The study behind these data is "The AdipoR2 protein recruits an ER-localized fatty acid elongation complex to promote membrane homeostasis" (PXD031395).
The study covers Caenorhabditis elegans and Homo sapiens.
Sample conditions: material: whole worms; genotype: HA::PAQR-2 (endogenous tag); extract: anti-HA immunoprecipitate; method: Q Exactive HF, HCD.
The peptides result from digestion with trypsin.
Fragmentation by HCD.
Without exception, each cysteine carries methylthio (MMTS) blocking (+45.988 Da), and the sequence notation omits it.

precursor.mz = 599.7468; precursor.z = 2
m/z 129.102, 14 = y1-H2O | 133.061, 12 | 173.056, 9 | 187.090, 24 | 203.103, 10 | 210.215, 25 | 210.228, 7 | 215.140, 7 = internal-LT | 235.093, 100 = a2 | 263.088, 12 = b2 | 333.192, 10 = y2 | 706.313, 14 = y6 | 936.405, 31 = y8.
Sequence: CLTEDNGSWK
Match confidence: fairly high
Precursor error: -0.3 ppm | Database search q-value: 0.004 | Neutral mass: 1197.479 Da | Order taken from the database: C1-L2, T3-E4, D5-S8, W9-K10